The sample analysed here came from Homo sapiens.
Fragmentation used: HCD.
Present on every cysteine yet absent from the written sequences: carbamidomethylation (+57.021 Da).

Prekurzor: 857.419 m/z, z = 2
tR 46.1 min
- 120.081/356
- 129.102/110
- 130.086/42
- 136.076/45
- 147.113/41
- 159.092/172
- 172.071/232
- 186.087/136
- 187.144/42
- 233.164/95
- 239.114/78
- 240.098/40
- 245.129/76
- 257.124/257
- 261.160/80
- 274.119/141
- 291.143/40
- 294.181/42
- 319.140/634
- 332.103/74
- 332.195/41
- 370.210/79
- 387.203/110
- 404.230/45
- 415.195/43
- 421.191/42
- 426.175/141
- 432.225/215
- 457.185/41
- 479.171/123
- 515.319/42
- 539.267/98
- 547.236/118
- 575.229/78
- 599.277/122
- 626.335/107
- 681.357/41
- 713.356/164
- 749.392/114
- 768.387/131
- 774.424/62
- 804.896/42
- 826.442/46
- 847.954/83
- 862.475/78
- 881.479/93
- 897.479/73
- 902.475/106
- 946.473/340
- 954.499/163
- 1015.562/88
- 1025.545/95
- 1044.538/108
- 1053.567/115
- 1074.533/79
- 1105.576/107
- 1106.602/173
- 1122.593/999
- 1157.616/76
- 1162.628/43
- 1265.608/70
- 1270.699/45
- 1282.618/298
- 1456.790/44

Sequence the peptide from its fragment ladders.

For precursor m/z 857.419 and charge 2+: neutral mass 1712.823 Da.

For the y series, read from the C-terminus and start from water plus a proton (19.018):
y1 147.113: +128.095 = K
y2 294.181: +147.068 = F
y(n) 626.335: +332.154 = residues not identified by this step
y(n) 713.356: +87.021 = S
y(n) 826.442: +113.086 = L/I
y(n) 897.479: +71.037 = A
y(n) 954.499: +57.020 = G
y(n) 1025.545: +71.046 = A
y(n) 1122.593: +97.048 = P
y(n) 1282.618: +160.025 = C(+57.02)
From the final y ion to the whole peptide (MH+): 431.21 = residues not identified by this step

We read the b series from the N-terminus, starting from a proton (1.007):
b2 172.071: +171.064 = perhaps G + N (order unknown)
b3 319.140: +147.069 = F
b4 432.225: +113.085 = L/I

From these steps alone: [171.064 Da]FLCPAGALS[332.154 Da]FK. L is written for L/I.

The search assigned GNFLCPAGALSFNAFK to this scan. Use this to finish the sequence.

GN weighs 171.064, for the gap of 171.064.
FNA weighs 332.148, for the gap of 332.154.
The whole peptide comes to 1712.834 Da, against 1712.823 measured.

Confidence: 0.90
Peaks accounted for:
immonium F 120.081
y1-H2O+ 129.102
y1-NH3+ 130.086
y1+ 147.113
b2+ 172.071
NA internal 186.087
FL-CO internal 233.164
FL internal 261.160
a3+ 291.143
y2+ 294.181
b3+ 319.140
a4+ 404.230
b4-NH3+ 415.195
FLC internal 421.191
b4+ 432.225
b5-NH3+ 575.229
y5+ 626.335
y6+ 713.356
y7+ 826.442
y8+ 897.479
y9+ 954.499
y10+ 1025.545
y11-NH3+ 1105.576
y11+ 1122.593
y12-NH3+ 1265.608
y12+ 1282.618
Looks chimeric with: QQWLLYLSNSGYLK, charge 2, m/z 856.96; its peaks: b2+ 257.124, y6+ 681.357, y7+ 768.387, y9+ 1044.538, y10+ 1157.616, y11+ 1270.699, y12+ 1456.790